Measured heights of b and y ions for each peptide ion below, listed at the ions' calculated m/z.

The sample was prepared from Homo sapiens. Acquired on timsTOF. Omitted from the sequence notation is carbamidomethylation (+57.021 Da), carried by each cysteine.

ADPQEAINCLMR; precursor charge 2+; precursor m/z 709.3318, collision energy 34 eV
541.225 = 1.000 [b5], 1006.481 = 0.888 [y8], 693.317 = 0.648 [y5], 612.262 = 0.628 [b6], 419.243 = 0.612 [y3],
877.438 = 0.492 [y7], 1134.539 = 0.444 [y9], 806.401 = 0.416 [y6], 412.183 = 0.356 [b4], 1231.592 = 0.332 [y10],
999.420 = 0.316 [b9], 725.346 = 0.308 [b7], 284.124 = 0.268 [b3], 839.389 = 0.240 [b8], 579.274 = 0.228 [y4]

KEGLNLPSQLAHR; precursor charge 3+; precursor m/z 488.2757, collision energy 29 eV
711.390 = 1.000 [y6], 624.358 = 0.790 [y5], 655.377 = 0.776 [b6], 315.166 = 0.727 [b3], 383.215 = 0.602 [y3],
428.250 = 0.602 [b4], 808.442 = 0.552 [y7], 542.293 = 0.497 [b5], 312.178 = 0.392 [y2], 496.299 = 0.322 [y4],
603.341 = 0.322 [y11++], 839.462 = 0.245 [b8]

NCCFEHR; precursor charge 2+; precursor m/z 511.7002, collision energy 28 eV
588.289 = 1.000 [y4], 441.220 = 0.821 [y3], 848.281 = 0.797 [b6], 748.320 = 0.748 [y5], 908.350 = 0.537 [y6],
275.081 = 0.521 [b2], 435.112 = 0.480 [b3], 312.178 = 0.398 [y2], 711.223 = 0.309 [b5]

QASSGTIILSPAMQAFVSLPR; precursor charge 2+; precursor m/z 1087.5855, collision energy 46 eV
472.288 = 1.000 [y4], 871.488 = 0.851 [b9], 1216.651 = 0.847 [y11], 758.404 = 0.826 [b8], 1303.683 = 0.809 [y12],
385.256 = 0.647 [y3], 958.520 = 0.593 [b10], 571.356 = 0.465 [y5], 272.172 = 0.452 [y2], 1416.767 = 0.423 [y13],
789.462 = 0.411 [y7], 532.236 = 0.390 [b6], 645.320 = 0.382 [b7], 718.425 = 0.357 [y6], 1385.709 = 0.295 [b14],
917.520 = 0.266 [y8], 431.188 = 0.249 [b5], 1529.851 = 0.241 [y14], 1126.610 = 0.220 [b12], 1603.815 = 0.208 [b16],
1048.561 = 0.183 [y9], 1119.598 = 0.174 [y10], 1055.573 = 0.129 [b11], 1257.651 = 0.112 [b13]

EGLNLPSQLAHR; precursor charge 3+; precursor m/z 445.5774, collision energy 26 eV
711.390 = 1.000 [y6], 404.725 = 0.953 [y7++], 496.299 = 0.404 [y4], 624.358 = 0.371 [y5], 711.367 = 0.334 [b7],
624.335 = 0.327 [b6], 1035.569 = 0.327 [y9], 300.155 = 0.276 [b3], 808.442 = 0.258 [y7], 383.215 = 0.218 [y3],
603.341 = 0.175 [y11++]

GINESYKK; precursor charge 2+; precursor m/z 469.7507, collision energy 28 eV
768.389 = 1.000 [y6], 525.303 = 0.367 [y4], 654.346 = 0.175 [y5], 438.271 = 0.145 [y3], 414.198 = 0.117 [b4],
285.156 = 0.098 [b3], 792.389 = 0.061 [b7], 881.473 = 0.051 [y7], 275.208 = 0.034 [y2]

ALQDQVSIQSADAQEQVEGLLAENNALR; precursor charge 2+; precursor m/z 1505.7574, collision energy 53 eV
1298.706 = 1.000 [y12], 787.406 = 0.747 [y7], 983.516 = 0.747 [b9], 655.341 = 0.689 [b6], 1584.750 = 0.689 [b15],
1199.638 = 0.598 [y11], 900.490 = 0.563 [y8], 855.457 = 0.529 [b8], 716.369 = 0.425 [y6]

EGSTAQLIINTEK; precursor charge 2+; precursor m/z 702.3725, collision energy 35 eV
491.246 = 1.000 [y4], 830.498 = 0.924 [y7], 274.103 = 0.720 [b3], 574.247 = 0.720 [b6], 1130.642 = 0.704 [y10],
1217.674 = 0.704 [y11], 958.557 = 0.534 [y8], 800.415 = 0.466 [b8], 687.331 = 0.458 [b7], 1029.594 = 0.458 [y9],
717.414 = 0.381 [y6], 604.330 = 0.365 [y5], 1027.542 = 0.356 [b10], 446.188 = 0.212 [b5]